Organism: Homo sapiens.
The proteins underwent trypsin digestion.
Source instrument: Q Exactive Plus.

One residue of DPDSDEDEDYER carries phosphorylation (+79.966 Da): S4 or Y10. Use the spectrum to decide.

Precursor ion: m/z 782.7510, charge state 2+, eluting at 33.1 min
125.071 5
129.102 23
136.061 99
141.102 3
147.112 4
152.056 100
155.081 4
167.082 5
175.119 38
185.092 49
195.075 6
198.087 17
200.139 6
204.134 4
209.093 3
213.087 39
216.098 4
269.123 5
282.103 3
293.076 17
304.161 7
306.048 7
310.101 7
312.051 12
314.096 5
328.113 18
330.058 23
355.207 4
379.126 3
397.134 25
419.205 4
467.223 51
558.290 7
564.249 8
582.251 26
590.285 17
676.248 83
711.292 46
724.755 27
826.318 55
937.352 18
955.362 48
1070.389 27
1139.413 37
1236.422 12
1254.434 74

The modification is located at S4, i.e. DPDS(ph)DEDEDYER. The modification must be on S4, not on Y10, to fit y(3) at 467.223, y(6) at 826.318 and y(7) at 955.362.

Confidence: firm
Ion assignments: 175.12 y(1), 185.09 a(2), 195.08 b(2)-H2O, 213.09 b(2), 304.16 y(2), 310.10 b(3)-H2O, 328.11 b(3), 397.13 b(4)-H3PO4, 467.22 y(3), 582.25 y(4), 676.25 y(11)-H3PO4++, 711.29 y(5), 826.32 y(6), 937.35 y(7)-H2O, 955.36 y(7), 1070.39 y(8), 1139.41 y(9)-H3PO4, 1254.43 y(10)-H3PO4